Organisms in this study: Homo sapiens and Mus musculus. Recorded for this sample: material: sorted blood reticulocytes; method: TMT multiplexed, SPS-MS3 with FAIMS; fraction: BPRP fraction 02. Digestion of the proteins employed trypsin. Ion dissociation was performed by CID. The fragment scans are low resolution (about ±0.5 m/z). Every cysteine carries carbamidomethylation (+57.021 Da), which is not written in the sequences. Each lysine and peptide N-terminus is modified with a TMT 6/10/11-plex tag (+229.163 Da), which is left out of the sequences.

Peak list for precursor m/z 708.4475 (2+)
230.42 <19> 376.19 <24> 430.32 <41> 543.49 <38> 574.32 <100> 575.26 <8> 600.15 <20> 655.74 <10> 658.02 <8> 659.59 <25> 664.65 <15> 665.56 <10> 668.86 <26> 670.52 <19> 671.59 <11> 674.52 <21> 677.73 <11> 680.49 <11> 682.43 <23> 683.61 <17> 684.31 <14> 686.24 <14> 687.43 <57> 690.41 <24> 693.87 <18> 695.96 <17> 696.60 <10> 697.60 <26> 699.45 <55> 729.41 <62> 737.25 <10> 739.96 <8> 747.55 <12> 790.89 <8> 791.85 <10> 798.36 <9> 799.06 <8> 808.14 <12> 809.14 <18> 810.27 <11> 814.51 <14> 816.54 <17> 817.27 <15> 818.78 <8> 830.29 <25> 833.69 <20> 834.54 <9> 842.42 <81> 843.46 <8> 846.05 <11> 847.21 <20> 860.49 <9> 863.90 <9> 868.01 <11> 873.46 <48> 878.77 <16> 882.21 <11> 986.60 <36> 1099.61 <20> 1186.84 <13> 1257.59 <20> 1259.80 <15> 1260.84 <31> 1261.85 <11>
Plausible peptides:
* SILGELPTK (99%)
Mods: only the fixed ones | Molecular formula: C59[13C]8H116N12[15N]2O18 | Precursor mass error: +0.2 ppm | Matched intensity: 46% | Bonds covered: 7 of 8 | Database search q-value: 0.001 | Protein: Centromere/kinetochore protein zw10 homolog (Zw10, O54692) | Location: 232-240 | Observed mass: 1414.880 Da
Assigned peaks:
230.42 <19> [?] 376.19 <24> [y1] 430.32 <41> [b2] 543.49 <38> [b3] 574.32 <100> [y3] 575.26 <8> [y3 13C] 600.15 <20> [?] 655.74 <10> [?] 658.02 <8> [?] 659.59 <25> [?] 664.65 <15> [?] 665.56 <10> [?] 668.86 <26> [?] 670.52 <19> [?] 671.59 <11> [?] 674.52 <21> [?] 677.73 <11> [?] 680.49 <11> [?] 682.43 <23> [?] 683.61 <17> [?] 684.31 <14> [?] 686.24 <14> [?] 687.43 <57> [y4] 690.41 <24> [?] 693.87 <18> [?] 695.96 <17> [?] 696.60 <10> [?] 697.60 <26> [?] 699.45 <55> [parent-H2O++] 729.41 <62> [b5] 737.25 <10> [?] 739.96 <8> [?] 747.55 <12> [?] 790.89 <8> [?] 791.85 <10> [?] 798.36 <9> [?] 799.06 <8> [?] 808.14 <12> [?] 809.14 <18> [?] 810.27 <11> [?] 814.51 <14> [a6] 816.54 <17> [y5] 817.27 <15> [?] 818.78 <8> [?] 830.29 <25> [?] 833.69 <20> [?] 834.54 <9> [?] 842.42 <81> [b6] 843.46 <8> [b6 13C] 846.05 <11> [?] 847.21 <20> [?] 860.49 <9> [?] 863.90 <9> [?] 868.01 <11> [?] 873.46 <48> [y6] 878.77 <16> [?] 882.21 <11> [?] 986.60 <36> [y7] 1099.61 <20> [y8] 1186.84 <13> [?] 1257.59 <20> [?] 1259.80 <15> [?] 1260.84 <31> [?] 1261.85 <11> [?]